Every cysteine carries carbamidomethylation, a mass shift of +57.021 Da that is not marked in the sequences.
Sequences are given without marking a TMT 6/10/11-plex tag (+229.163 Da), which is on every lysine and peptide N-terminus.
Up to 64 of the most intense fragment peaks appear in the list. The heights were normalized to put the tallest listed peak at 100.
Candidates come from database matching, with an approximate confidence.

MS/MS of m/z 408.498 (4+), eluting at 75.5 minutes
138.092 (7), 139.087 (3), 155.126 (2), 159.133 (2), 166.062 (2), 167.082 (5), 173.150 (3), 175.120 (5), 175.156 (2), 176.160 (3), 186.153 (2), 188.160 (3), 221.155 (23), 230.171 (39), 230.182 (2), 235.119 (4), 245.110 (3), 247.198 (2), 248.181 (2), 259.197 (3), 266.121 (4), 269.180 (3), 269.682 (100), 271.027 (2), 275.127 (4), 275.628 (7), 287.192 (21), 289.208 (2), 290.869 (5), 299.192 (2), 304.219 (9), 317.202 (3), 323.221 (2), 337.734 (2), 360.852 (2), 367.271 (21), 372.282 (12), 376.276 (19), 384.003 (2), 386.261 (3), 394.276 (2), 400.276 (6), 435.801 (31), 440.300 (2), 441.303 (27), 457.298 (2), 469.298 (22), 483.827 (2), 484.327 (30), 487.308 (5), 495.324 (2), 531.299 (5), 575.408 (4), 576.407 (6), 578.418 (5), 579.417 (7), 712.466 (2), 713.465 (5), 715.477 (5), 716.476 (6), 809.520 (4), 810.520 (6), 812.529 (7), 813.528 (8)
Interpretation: GLS[+79.9663]PPHKK
Assignment confidence: secure, 99%
Other possibilities: none
Modifications: phosphorylation on S3
Calculated mass: 1629.9576 Da
Intensity explained: 39%
Bond coverage: 6 of 7
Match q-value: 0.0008
Precursor neutral mass: 1629.963 Da
Stretches of unproven order: S3-P4
Ions assigned:
m/z 230.171: intact tag
m/z 435.801: y3++
m/z 484.327: y4++
m/z 469.298: b3-H3PO4
m/z 287.192: b1
m/z 367.271: y2++
m/z 376.276: y1
m/z 372.282: a2
m/z 400.276: b2
m/z 290.869: y3+++
m/z 259.197: a1
m/z 384.003: precursor-H3PO4++++
m/z 323.221: y4+++

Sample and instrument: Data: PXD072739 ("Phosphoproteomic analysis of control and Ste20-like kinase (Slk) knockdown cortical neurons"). Source organism: Mus musculus. Neurons lysed in SDS buffer with phosphatase inhibitors, lyophilized, trypsin digested, TMT10plex labelled, pooled, phosphopeptide enriched, fractionated by hydrophilic ion chromatography, analysed by nano LC-MS/MS on a Q Exactive. Conditions of this sample: material: cultured cortical neurons; time: 14-15 days in vitro; medium: Basal Medium Eagle with B-27, FBS, glucose, L-glutamine; extract: phosphopeptide enrichment; mixed conditions: control vector (channels 126-128C) and Slk knockdown shRNA (channels 129N-131). The proteins underwent trypsin digestion. The fragmentation method was HCD, and the measurements were made on Q Exactive.